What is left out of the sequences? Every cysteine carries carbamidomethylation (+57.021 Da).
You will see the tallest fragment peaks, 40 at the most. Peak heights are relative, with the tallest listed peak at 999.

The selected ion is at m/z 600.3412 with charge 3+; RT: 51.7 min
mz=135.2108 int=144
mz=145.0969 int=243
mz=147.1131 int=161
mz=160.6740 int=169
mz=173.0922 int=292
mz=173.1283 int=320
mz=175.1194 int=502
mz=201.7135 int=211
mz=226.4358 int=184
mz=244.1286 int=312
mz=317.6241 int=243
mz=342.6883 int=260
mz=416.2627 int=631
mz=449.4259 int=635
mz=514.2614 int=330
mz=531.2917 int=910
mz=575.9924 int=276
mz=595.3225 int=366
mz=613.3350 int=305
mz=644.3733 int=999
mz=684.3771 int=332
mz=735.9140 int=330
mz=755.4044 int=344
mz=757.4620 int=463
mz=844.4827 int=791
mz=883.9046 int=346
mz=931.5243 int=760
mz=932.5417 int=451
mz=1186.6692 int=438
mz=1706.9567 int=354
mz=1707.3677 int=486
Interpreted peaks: 145.0969 a2 | 173.0922 b2 | 175.1194 y1 | 244.1286 b3 | 416.2627 y3 | 514.2614 b6 | 531.2917 y4 | 595.3225 b7-H2O | 613.3350 b7 | 644.3733 y5 | 684.3771 b8 | 755.4044 b9 | 757.4620 y6 | 844.4827 y7 | 931.5243 y8 | 1186.6692 y11
Best match: TAAAQAVAALSSLLDQLR, very high, 99%
Share of listed intensity explained: 64%
Backbone bonds with an ion: 13 of 17
Neutral mass: 1798.002 Da

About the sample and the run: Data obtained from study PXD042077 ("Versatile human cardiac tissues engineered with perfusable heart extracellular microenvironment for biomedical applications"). The sample was prepared from Sus scrofa domesticus. The sample: material: decellularized heart extracellular matrix hydrogel. Digestion of the proteins employed trypsin. Spectra from Q Exactive HF, fragmentation method HCD.